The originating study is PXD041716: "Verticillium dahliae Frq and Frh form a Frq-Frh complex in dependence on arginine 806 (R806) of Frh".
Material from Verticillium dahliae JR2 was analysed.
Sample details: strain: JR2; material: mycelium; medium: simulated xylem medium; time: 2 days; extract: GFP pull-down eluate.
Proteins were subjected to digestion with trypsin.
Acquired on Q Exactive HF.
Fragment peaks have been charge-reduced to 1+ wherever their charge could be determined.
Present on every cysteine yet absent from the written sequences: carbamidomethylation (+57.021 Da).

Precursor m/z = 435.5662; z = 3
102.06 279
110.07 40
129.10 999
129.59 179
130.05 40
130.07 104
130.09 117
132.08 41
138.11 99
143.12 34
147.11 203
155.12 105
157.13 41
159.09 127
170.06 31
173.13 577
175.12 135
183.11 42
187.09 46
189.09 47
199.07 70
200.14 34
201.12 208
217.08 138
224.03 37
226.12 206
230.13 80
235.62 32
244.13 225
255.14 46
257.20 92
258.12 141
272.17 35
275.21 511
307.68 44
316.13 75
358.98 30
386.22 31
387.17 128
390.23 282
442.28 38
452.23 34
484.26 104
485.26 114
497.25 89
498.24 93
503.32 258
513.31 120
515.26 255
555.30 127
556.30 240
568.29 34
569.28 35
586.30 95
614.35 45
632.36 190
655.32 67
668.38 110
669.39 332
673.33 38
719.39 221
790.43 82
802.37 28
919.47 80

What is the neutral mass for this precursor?
1303.677 Da, found by subtracting 1.00728 from the m/z and multiplying the difference by 3.

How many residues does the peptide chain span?
The peptide has 11 residues.

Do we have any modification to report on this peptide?
No, none.

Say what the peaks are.
102.06: imm E; 129.10: y1-18; 129.59: y2-17^2+; 130.09: y1-17; 138.11: y2^2+; 147.11: y1; 159.09: imm W; 183.11: b2-17; 200.14: b2; 257.20: y2-18; 275.21: y2; 307.68: y5-18^2+; 386.22: b3; 387.17: internal-AWE; 390.23: y3; 497.25: b4-18; 498.24: b4-17; 503.32: y4; 515.26: b4; 568.29: b5-18; 586.30: b5; 614.35: y5-18; 632.36: y5; 655.32: b6-18; 673.33: b6; 719.39: y6; 790.43: y7; 802.37: b7; 919.47: y8

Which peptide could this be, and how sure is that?
KAWEASEIDKK
P(correct): 0.99

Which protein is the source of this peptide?
Large ribosomal subunit protein eL14 domain-containing protein (BJF96_g8771, A0A2J8E1S0), residues 88 to 98.

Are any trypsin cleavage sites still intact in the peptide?
2 in total, after K1 and K10.

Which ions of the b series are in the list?
b2, b3, b4, b5, b6 and b7.

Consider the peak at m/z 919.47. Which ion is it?
At m/z 919.47 the ion is y8, which denotes the last 8 residues (EASEIDKK), charge 1+.